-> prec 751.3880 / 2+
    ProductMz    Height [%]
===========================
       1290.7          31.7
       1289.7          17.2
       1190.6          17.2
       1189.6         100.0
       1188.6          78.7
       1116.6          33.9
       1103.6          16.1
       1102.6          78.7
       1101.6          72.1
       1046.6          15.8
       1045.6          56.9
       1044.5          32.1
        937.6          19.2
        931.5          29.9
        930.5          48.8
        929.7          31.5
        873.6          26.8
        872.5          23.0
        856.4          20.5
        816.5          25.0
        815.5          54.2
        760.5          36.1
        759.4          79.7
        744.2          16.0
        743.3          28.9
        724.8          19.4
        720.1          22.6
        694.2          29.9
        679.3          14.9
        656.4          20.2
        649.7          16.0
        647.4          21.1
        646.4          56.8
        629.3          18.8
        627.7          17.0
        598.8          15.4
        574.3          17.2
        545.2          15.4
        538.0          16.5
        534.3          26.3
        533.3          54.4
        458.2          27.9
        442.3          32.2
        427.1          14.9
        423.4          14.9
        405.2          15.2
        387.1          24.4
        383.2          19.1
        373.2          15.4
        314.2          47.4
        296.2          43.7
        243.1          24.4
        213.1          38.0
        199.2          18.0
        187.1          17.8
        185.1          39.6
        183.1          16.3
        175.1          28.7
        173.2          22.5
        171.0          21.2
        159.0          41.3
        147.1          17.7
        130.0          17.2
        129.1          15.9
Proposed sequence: DPTSGDGLLLQMVR
Estimated probability: 0.99
Could also be: nothing close
PTMs: none
Calculated mass: 1500.7606 Da
Error: +0.5 ppm
Cleavages seen: 11 of 13
Annotated peaks: y1 175.1, a2 185.1, b2 213.1, b3-H2O 296.2, b3 314.2, a4 373.2, b4-H2O 383.2, y3-H2O 387.1, y3 405.2, b5 458.2, y4 533.3, a6 545.2, y5-NH3 629.3, y5 646.4, y5 isotope 647.4, b8 743.3, b8 isotope 744.2, y6 759.4, y6 isotope 760.5, b9 856.4, y7 872.5, y8 929.7, y9 1044.5, y10 1101.6, y11 1188.6, y12 1289.7

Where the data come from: The sample was digested using trypsin. Measured on Orbitrap Fusion (HCD). Fragment masses are of low resolution, good to about 0.5 m/z.